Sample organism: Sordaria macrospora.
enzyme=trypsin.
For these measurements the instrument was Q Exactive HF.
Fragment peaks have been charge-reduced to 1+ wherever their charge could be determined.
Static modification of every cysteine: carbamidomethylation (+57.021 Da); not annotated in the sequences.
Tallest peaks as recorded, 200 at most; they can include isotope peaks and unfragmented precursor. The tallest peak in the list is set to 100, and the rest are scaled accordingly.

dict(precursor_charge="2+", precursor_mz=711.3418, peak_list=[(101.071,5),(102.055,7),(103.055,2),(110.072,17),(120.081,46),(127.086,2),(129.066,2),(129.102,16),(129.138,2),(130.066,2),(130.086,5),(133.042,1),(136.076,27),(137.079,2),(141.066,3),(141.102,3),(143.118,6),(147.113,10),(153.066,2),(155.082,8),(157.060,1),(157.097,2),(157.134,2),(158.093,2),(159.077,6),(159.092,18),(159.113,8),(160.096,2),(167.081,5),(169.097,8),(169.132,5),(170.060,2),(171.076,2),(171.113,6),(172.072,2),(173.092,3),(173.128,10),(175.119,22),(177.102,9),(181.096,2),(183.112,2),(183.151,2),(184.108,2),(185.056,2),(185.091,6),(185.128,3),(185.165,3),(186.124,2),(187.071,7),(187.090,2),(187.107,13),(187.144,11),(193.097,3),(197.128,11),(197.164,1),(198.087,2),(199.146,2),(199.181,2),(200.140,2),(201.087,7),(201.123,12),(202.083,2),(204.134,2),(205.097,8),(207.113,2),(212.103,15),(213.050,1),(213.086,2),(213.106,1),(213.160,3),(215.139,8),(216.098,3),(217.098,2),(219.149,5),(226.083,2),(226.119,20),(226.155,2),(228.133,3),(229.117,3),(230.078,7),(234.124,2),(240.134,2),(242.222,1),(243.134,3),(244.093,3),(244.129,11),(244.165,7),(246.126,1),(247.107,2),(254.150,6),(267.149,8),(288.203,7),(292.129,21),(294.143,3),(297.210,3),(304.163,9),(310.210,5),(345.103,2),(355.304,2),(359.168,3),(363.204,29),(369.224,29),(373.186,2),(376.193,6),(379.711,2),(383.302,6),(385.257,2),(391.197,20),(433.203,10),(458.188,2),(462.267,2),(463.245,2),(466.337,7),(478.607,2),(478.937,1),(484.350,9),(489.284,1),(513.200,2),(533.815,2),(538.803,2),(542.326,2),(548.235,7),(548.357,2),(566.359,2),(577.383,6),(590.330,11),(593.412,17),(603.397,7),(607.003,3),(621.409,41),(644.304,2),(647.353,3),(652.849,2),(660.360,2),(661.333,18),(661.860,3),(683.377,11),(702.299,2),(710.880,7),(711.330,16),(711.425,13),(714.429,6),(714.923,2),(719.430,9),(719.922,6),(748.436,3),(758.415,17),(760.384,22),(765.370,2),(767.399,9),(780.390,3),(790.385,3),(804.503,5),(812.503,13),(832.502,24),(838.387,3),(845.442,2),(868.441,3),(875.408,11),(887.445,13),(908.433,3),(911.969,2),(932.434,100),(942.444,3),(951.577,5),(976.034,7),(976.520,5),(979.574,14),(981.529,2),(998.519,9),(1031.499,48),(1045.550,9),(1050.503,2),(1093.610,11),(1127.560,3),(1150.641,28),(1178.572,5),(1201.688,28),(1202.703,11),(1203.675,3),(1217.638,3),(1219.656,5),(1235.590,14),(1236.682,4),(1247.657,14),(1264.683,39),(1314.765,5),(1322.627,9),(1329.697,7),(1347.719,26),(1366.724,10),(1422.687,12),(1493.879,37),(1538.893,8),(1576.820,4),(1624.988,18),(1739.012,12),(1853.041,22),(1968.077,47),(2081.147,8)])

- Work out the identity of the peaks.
  175.119: y(1)
304.163: y(2)
433.203: y(3)
548.235: y(4)
760.384: y(6)
875.408: y(7)
932.434: y(8)
1031.499: y(9)
1178.572: y(10)
1235.590: y(11)
1322.627: y(12)
187.107: b(2)
244.129: b(3)
391.197: b(4)
158.093: y(1)-NH3
169.097: b(2)-H2O
226.119: b(3)-H2O
373.186: b(4)-H2O
644.304: b(7)-H2O
159.113: a(2)
363.204: a(4)
292.129: int. SGF
102.055: immonium E
120.081: immonium F

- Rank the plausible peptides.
  VSGFVGDVLDEER
Assignment confidence: 90%
Alternatives: none found